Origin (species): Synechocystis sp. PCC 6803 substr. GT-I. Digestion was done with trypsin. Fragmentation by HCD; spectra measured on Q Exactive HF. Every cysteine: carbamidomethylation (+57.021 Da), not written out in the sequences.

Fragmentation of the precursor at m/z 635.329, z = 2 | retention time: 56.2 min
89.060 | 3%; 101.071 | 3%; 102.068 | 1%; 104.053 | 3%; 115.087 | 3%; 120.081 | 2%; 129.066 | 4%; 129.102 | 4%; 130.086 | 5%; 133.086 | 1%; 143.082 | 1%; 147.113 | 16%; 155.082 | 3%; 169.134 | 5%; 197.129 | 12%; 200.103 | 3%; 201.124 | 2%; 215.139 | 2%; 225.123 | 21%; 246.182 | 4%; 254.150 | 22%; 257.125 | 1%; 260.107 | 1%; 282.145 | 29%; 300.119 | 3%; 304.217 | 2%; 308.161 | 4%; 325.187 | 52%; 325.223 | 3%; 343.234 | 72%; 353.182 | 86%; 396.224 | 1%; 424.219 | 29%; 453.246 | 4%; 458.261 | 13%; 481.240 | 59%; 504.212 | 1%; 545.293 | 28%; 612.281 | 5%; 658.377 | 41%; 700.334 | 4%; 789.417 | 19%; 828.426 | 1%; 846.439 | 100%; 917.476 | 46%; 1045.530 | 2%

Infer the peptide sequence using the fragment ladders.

A neutral mass of 1268.643 Da follows from the precursor at m/z 635.329 with charge 2+.

Start at 19.018 (water plus a proton) and follow the y series from the C-terminus:
y1 147.113: +128.095 = K
y2 246.182: +99.069 = V
y3 343.234: +97.052 = P
y4 458.261: +115.027 = D
y5 545.293: +87.032 = S
y6 658.377: +113.084 = L/I
y7 789.417: +131.040 = M
y8 846.439: +57.022 = G
y9 917.476: +71.037 = A
y? 1045.530: +128.054 = a gap that could be Q, or A + G
Remainder from the last y ion to MH+: 224.12 = a gap of unknown composition

Stepping through the b ions from the N-terminus, beginning from a proton (1.007):
b? 225.123: +224.116 = a gap of unknown composition
b? 282.145: +57.022 = G
b? 353.182: +71.037 = A
b? 424.219: +71.037 = A
b? 481.240: +57.021 = G
b? 612.281: +131.041 = M

Putting the steps together: [224.116]GAAGMLSDPVK. This is not a full sequence. L stands for leucine or isoleucine, which have the same mass.

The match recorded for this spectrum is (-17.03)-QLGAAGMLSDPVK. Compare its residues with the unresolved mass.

224.116 = (-17.03)-QL (calculated 224.116)
Peptide mass: 1268.643 Da (calculated).

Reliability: 0.99
Fragment ions:
147.113	y1
246.182	y2
343.234	y3
458.261	y4
545.293	y5
658.377	y6
789.417	y7
846.439	y8
917.476	y9
1045.530	y11
225.123	b2
282.145	b3
353.182	b4
424.219	b5
481.240	b6
612.281	b7
129.102	y1-H2O
130.086	y1-NH3
325.223	y3-H2O
828.426	y8-H2O
197.129	a2
254.150	a3
325.187	a4
396.224	a5
453.246	a6
115.087	int. AA-CO
129.066	int. GA
143.082	int. AA
200.103	int. GAA
201.124	int. LS
257.125	int. GAAG
260.107	int. AGM
300.119	int. SDP
101.071	imm(Q)
104.053	imm(M)